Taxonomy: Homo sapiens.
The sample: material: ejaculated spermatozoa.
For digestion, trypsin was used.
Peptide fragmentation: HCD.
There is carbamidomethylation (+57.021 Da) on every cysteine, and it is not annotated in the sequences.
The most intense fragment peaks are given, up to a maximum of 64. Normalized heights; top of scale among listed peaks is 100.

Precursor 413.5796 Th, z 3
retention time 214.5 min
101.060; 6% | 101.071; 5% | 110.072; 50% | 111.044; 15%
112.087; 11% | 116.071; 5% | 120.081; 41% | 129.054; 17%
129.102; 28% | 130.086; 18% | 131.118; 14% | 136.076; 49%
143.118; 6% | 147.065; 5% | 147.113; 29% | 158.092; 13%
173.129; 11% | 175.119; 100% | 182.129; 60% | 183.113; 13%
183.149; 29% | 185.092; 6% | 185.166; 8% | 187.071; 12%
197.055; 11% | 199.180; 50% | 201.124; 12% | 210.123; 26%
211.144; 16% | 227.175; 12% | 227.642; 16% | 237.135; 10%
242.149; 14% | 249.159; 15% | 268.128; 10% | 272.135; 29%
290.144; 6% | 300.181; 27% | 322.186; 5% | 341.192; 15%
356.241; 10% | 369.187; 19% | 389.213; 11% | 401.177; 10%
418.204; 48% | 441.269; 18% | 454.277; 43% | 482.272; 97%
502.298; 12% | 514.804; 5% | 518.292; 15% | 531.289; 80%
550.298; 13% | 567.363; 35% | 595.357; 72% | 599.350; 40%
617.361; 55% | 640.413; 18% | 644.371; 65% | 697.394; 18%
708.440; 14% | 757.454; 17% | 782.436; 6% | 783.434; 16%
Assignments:
y1 +R 175.119
y2 +D 290.144
y3 +Q 418.204
y4 +L 531.289
y5 +I 644.371
y6 +I 757.454
b2 +RD 272.135
b3 +P 369.187
b4 +I 482.272
b5 +I 595.357
b6 +I 708.440
y1-NH3 158.092
y3-NH3 401.177
a3 341.192
a4 454.277
a5 567.363
immonium Q 101.071
immonium R-NH3 112.087
Likeliest peptide: RDPIIILQDR
Conf.: 99%
Elemental formula: C54H95N17O16
Error: +2.2 ppm
Backbone bonds with an ion: 8 of 9
Organism: Homo sapiens
Measured neutral mass: 1237.717 Da